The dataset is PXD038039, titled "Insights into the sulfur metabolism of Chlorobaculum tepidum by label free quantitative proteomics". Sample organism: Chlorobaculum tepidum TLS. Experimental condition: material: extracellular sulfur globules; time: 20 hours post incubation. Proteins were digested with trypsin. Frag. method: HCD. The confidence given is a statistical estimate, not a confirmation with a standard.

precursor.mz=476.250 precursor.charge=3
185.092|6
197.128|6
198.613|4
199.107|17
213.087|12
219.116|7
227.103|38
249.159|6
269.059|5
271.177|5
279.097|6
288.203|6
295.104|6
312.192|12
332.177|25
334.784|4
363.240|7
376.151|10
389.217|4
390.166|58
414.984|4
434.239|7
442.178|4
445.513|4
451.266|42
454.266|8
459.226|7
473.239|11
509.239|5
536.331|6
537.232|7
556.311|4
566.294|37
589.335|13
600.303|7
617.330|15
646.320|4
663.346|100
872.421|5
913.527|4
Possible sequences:
- KVPEYFPDYLR - 0.99
Modified residues: none; Calculated mass: 1425.7293 Da; Share of listed intensity explained: 80%; Residues whose order the peaks leave open: K1-E4, L10-R11
Ions assigned:
185.09,internal PD-CO
197.13,internal VP
199.11,internal PE-CO
213.09,internal PD
227.10,internal PE
271.18,y2-NH3+
279.10,internal DY
288.20,y2+
332.18,y5++
376.15,internal PDY
390.17,internal PEY
434.24,y3-NH3+
451.27,y3+
454.27,b4+
537.23,internal PEYF
566.29,y4+
589.34,a5+
600.30,b5-NH3+
617.33,b5+
646.32,y5-NH3+
663.35,y5+